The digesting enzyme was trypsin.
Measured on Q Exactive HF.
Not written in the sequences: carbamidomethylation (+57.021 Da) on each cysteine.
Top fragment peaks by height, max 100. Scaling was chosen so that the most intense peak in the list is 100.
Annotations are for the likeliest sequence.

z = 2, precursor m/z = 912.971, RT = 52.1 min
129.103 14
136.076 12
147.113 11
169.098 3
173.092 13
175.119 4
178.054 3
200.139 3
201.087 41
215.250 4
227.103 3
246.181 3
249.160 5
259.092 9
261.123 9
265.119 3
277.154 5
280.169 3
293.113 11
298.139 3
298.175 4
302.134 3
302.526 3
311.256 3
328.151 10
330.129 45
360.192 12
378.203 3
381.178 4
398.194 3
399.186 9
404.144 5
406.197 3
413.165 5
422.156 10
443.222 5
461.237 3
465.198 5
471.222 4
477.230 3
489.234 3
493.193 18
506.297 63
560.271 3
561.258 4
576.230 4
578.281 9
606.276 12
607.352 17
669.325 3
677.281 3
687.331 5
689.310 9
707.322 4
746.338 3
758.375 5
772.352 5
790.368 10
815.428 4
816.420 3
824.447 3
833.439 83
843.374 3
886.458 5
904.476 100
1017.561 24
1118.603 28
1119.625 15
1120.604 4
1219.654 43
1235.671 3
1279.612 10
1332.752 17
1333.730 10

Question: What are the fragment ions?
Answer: 147.113 -> y1 +K | 246.181 -> y2 +V | 506.297 -> y4 +PY | 833.439 -> y7 +PET | 904.476 -> y8 +A | 1017.561 -> y9 +I | 1118.603 -> y10 +T | 1219.654 -> y11 +T | 201.087 -> b2 +AE | 330.129 -> b3 +E | 493.193 -> b4 +Y | 606.276 -> b5 +L | 707.322 -> b6 +T | 129.103 -> y1-H2O | 815.428 -> y7-H2O | 816.420 -> y7-NH3 | 886.458 -> y8-H2O | 689.310 -> b6-H2O | 790.368 -> b7-H2O | 173.092 -> a2 | 302.134 -> a3 | 465.198 -> a4 | 578.281 -> a5 | 169.098 -> int AP | 227.103 -> int PE | 249.160 -> int YL-CO | 259.092 -> int EE | 261.123 -> int PY | 265.119 -> int EY-CO | 277.154 -> int YL | 293.113 -> int EY | 298.139 -> int APE | 328.151 -> int PET | 360.192 -> int PYV | 378.203 -> int YLT | 399.186 -> int APET | 404.144 -> int EEY-H2O | 406.197 -> int EYL | 422.156 -> int EEY | 461.237 -> int TPYV | 687.331 -> int PETPYV | 136.076 -> imm. Y

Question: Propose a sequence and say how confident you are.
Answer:
  AEEYLTTIAPETPYVK (99%)

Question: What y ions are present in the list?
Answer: y1, y2, y4, y7, y8, y9, y10 and y11.

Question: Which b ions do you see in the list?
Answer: b2, b3, b4, b5 and b6.

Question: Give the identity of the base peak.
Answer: It is y8 at m/z 904.476: the last 8 residues (APETPYVK), charge 1+.